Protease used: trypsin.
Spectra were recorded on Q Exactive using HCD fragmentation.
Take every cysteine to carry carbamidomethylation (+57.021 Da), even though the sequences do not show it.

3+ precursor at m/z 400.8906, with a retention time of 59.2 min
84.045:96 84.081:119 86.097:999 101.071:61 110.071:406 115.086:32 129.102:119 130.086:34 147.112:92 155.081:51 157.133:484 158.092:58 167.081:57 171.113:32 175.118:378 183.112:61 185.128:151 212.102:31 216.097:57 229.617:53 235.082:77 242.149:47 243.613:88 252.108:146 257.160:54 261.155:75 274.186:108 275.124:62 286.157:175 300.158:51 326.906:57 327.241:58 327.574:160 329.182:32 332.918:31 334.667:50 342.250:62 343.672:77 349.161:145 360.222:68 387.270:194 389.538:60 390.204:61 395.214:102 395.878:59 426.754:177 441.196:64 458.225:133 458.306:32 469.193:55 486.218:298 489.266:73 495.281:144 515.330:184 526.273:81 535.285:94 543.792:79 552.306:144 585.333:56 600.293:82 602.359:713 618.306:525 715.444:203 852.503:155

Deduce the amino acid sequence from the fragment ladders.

The precursor, m/z 400.8906 with charge state 3+, has neutral mass 1199.650 Da.

From a start of water plus a proton (19.018), the y ions read from the C-terminal end:
y1 175.118: +156.100 = R
y2 274.186: +99.068 = V
y3 387.270: +113.084 = L/I
y4 515.330: +128.060 = Q
y5 602.359: +87.029 = S
y6 715.444: +113.085 = L/I
y7 852.503: +137.059 = H
Whole peptide (MH+) minus the last y ion: 348.15 = an unresolved gap

The b series goes from the N-terminus, and its starting value is a proton (1.007):
b2 212.102: +211.095 = a gap consistent with N + P
b3 349.161: +137.059 = H
b4 486.218: +137.057 = H

These steps get as far as <211.095>HHLSQLVR, leaving the gaps open. Leu and Ile weigh the same, so both are written L.

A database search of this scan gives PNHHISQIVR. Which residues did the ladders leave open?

PN weighs 211.096, for the gap of 211.095.
Its calculated mass is 1199.652 Da, and the precursor gives 1199.650.

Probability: 99%
Peak labels: 175.118 = y(1); 274.186 = y(2); 387.270 = y(3); 515.330 = y(4); 602.359 = y(5); 715.444 = y(6); 852.503 = y(7); 426.754 = y(7)++; 495.281 = y(8)++; 552.306 = y(9)++; 212.102 = b(2); 349.161 = b(3); 486.218 = b(4); 243.613 = b(4)++; 300.158 = b(5)++; 343.672 = b(6)++; 158.092 = y(1)-NH3; 257.160 = y(2)-NH3; 585.333 = y(5)-NH3; 543.792 = y(9)-NH3++; 469.193 = b(4)-NH3; 334.667 = b(6)-H2O++; 458.225 = a(4); 395.214 = p-NH3+++; 216.097 = int. SQ; 242.149 = int. QI; 252.108 = int. NH; 275.124 = int. HH; 329.182 = int. ISQ; 84.045 = immonium Q-NH3; 86.097 = immonium L/I; 101.071 = immonium Q; 110.071 = immonium H